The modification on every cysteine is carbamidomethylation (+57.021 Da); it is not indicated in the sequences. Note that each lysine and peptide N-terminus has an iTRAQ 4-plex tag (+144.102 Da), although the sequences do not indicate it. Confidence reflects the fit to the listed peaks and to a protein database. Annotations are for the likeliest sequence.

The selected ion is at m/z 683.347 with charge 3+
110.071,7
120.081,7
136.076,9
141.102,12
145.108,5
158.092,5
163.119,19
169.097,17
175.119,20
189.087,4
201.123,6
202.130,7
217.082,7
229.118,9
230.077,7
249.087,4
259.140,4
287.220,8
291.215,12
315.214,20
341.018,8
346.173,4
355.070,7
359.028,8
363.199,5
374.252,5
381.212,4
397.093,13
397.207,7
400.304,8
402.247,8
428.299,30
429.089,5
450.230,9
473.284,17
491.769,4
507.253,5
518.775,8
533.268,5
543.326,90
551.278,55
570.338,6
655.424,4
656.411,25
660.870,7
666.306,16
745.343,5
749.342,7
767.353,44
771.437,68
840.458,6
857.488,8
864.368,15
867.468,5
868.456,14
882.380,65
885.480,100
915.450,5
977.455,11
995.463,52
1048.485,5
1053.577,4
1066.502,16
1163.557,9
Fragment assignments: 175.12 = y1, 363.20 = y3, 450.23 = y4, 551.28 = y5, 666.31 = y6, 767.35 = y7, 882.38 = y8, 995.46 = y9, 1066.50 = y10, 1163.56 = y11, 202.13 = b1, 315.21 = b2, 428.30 = b3, 543.33 = b4, 656.41 = b5, 771.44 = b6, 885.48 = b7, 1053.58 = b9, 158.09 = y1-NH3, 259.14 = y2-NH3, 346.17 = y3-NH3, 533.27 = y5-H2O, 749.34 = y7-H2O, 864.37 = y8-H2O, 977.46 = y9-H2O, 1048.49 = y10-H2O, 915.45 = y17-NH3++, 867.47 = b7-H2O, 868.46 = b7-NH3, 287.22 = a2, 400.30 = a3, 857.49 = a7, 141.10 = internal PA-CO, 169.10 = internal PA, 189.09 = internal TS, 201.12 = internal LD-CO, 217.08 = internal DT, 229.12 = internal LD, 230.08 = internal DN, 397.21 = internal PALD, 145.11 = whole tag
Possible identities:
1. GLLDLDNPALDTDTSSTR - almost certain
Cleavages seen: 16 of 17; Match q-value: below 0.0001; From protein: Fibronectin type III domain-containing protein 8 (Fndc8, Q9D2H8); Protein positions: 149-166; Organism: Mus musculus; Observed mass: 2047.019 Da; Residues whose order the peaks leave open: S16-T17

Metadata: The material is from Mus musculus. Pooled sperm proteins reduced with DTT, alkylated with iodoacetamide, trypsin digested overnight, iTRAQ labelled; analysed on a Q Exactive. Experimental condition: material: sperm; itraq mix: Cmtm4 knockout and wild type. Peptides were produced with trypsin as the protease. The mass spectrometer was Q Exactive.